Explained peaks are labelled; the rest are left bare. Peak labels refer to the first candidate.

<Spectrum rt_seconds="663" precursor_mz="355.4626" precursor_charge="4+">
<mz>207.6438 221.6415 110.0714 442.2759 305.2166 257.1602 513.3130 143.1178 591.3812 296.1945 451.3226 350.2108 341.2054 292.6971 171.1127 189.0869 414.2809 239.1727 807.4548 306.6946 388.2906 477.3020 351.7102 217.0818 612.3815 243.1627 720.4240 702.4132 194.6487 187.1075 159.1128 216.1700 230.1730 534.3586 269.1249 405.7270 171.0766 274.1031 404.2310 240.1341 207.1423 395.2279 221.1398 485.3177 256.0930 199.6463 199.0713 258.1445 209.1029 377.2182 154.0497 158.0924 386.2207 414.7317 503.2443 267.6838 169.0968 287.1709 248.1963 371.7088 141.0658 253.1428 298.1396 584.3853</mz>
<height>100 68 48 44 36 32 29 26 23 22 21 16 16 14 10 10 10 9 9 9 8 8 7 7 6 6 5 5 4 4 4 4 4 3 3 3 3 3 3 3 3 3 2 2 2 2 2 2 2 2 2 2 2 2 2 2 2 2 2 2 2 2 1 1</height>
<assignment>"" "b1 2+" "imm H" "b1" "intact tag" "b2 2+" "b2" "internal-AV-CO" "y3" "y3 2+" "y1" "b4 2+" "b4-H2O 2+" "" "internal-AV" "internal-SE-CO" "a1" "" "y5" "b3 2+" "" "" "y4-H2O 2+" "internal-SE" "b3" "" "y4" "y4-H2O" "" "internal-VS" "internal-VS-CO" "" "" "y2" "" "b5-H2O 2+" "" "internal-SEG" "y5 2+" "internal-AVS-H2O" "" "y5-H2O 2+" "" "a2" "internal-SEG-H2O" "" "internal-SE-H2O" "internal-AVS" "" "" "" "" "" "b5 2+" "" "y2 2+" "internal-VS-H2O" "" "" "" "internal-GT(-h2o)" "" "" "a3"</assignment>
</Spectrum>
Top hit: (tmtpro)-HAVSEGT(-h2o)K(tmtpro)
Match probability: 90%
Mods: a TMTpro tag on the N-terminus, dehydration on T7 and a TMTpro tag on K8 | Precursor error: +2.7 ppm

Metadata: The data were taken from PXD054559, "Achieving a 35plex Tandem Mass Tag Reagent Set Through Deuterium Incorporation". The specimen is from Homo sapiens. Experimental condition: material: cells. Proteins were digested with trypsin. Fragmentation was done with HCD.